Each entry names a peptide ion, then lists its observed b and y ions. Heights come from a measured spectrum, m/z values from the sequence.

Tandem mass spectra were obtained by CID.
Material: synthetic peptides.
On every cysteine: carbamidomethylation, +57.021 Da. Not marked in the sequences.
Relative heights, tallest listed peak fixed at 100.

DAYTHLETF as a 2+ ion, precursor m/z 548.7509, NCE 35
#1 MZ 166.086 INT 37.94 (y1)
#2 MZ 187.071 INT 4.42 (b2)
#3 MZ 267.134 INT 52.54 (y2)
#4 MZ 323.663 INT 0.40 (y5²⁺)
#5 MZ 350.135 INT 6.24 (b3)
#6 MZ 351.166 INT 2.30 (b6²⁺)
#7 MZ 374.187 INT 0.51 (y6²⁺)
#8 MZ 396.177 INT 3.71 (y3)
#9 MZ 451.182 INT 4.90 (b4)
#10 MZ 455.719 INT 12.30 (y7²⁺)
#11 MZ 466.211 INT 91.80 (b8²⁺)
#12 MZ 491.237 INT 9.15 (y8²⁺)
#13 MZ 509.261 INT 5.11 (y4)
#14 MZ 588.241 INT 4.37 (b5)
#15 MZ 646.320 INT 3.73 (y5)
#16 MZ 701.325 INT 5.24 (b6)
#17 MZ 747.367 INT 13.13 (y6)
#18 MZ 830.368 INT 91.60 (b7)
#19 MZ 910.430 INT 17.49 (y7)
#20 MZ 931.416 INT 100.00 (b8)
#21 MZ 981.468 INT 0.59 (y8)

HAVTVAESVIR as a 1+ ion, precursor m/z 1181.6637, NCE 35
#1 MZ 387.271 INT 3.85 (y3)
#2 MZ 409.219 INT 7.73 (b4)
#3 MZ 474.303 INT 58.06 (y4)
#4 MZ 508.288 INT 15.83 (b5)
#5 MZ 579.325 INT 23.95 (b6)
#6 MZ 603.346 INT 4.96 (y5)
#7 MZ 674.383 INT 7.11 (y6)
#8 MZ 708.367 INT 44.46 (b7)
#9 MZ 773.452 INT 10.13 (y7)
#10 MZ 795.400 INT 33.89 (b8)
#11 MZ 874.499 INT 9.96 (y8)
#12 MZ 894.468 INT 57.47 (b9)
#13 MZ 973.568 INT 11.17 (y9)
#14 MZ 1007.552 INT 100.00 (b10)
#15 MZ 1044.605 INT 9.86 (y10)

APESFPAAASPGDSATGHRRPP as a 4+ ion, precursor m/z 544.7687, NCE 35
#1 MZ 169.097 INT 0.98 (b2)
#2 MZ 185.116 INT 0.31 (y3²⁺)
#3 MZ 213.123 INT 0.37 (y2)
#4 MZ 263.166 INT 0.27 (y4²⁺)
#5 MZ 274.156 INT 0.10 (y7³⁺)
#6 MZ 297.835 INT 0.86 (y8³⁺)
#7 MZ 298.140 INT 0.86 (b3)
#8 MZ 326.846 INT 0.35 (y9³⁺)
#9 MZ 360.207 INT 0.47 (y6²⁺)
#10 MZ 365.188 INT 0.35 (y10³⁺)
#11 MZ 369.224 INT 1.18 (y3)
#12 MZ 384.195 INT 0.41 (y11³⁺)
#13 MZ 410.730 INT 0.81 (y7²⁺)
#14 MZ 416.546 INT 50.15 (y12³⁺)
#15 MZ 445.557 INT 23.74 (y13³⁺)
#16 MZ 469.236 INT 5.48 (y14³⁺)
#17 MZ 489.765 INT 4.89 (y9²⁺)
#18 MZ 525.326 INT 21.50 (y4)
#19 MZ 532.240 INT 7.73 (b5)
#20 MZ 575.789 INT 8.54 (y11²⁺)
#21 MZ 597.968 INT 2.75 (y18³⁺)
#22 MZ 624.316 INT 100.00 (y12²⁺)
#23 MZ 629.293 INT 2.58 (b6)
#24 MZ 655.317 INT 2.76 (b20³⁺)
#25 MZ 662.385 INT 0.62 (y5)
#26 MZ 667.832 INT 13.09 (y13²⁺)
#27 MZ 669.993 INT 2.66 (y20³⁺)
#28 MZ 700.330 INT 8.45 (b7)
#29 MZ 702.344 INT 2.29 (y21³⁺)
#30 MZ 703.350 INT 8.65 (y14²⁺)
#31 MZ 738.869 INT 5.59 (y15²⁺)
#32 MZ 771.367 INT 7.50 (b8)
#33 MZ 774.387 INT 1.14 (y16²⁺)
#34 MZ 826.371 INT 0.90 (b18²⁺)
#35 MZ 842.404 INT 10.13 (b9)
#36 MZ 891.491 INT 0.23 (y8)
#37 MZ 929.436 INT 6.02 (b10)
#38 MZ 982.472 INT 0.13 (b20²⁺)

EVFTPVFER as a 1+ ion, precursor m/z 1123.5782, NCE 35
#1 MZ 376.187 INT 0.84 (b3)
#2 MZ 451.230 INT 2.84 (y3)
#3 MZ 477.234 INT 2.47 (b4)
#4 MZ 550.298 INT 1.33 (y4)
#5 MZ 574.287 INT 5.87 (b5)
#6 MZ 647.351 INT 30.83 (y5)
#7 MZ 673.356 INT 6.71 (b6)
#8 MZ 748.399 INT 9.51 (y6)
#9 MZ 820.424 INT 5.36 (b7)
#10 MZ 895.467 INT 11.02 (y7)
#11 MZ 949.467 INT 5.80 (b8)
#12 MZ 994.536 INT 100.00 (y8)

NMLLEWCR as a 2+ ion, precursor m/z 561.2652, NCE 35
#1 MZ 175.119 INT 2.22 (y1)
#2 MZ 246.091 INT 29.30 (b2)
#3 MZ 335.150 INT 9.99 (y2)
#4 MZ 359.175 INT 67.29 (b3)
#5 MZ 382.181 INT 0.45 (y5²⁺)
#6 MZ 438.723 INT 3.75 (y6²⁺)
#7 MZ 472.259 INT 32.79 (b4)
#8 MZ 504.244 INT 4.77 (y7²⁺)
#9 MZ 521.229 INT 36.72 (y3)
#10 MZ 601.301 INT 17.54 (b5)
#11 MZ 650.271 INT 67.68 (y4)
#12 MZ 763.356 INT 100.00 (y5)
#13 MZ 787.381 INT 5.45 (b6)
#14 MZ 876.440 INT 74.56 (y6)
#15 MZ 947.411 INT 6.24 (b7)
#16 MZ 1007.480 INT 0.21 (y7)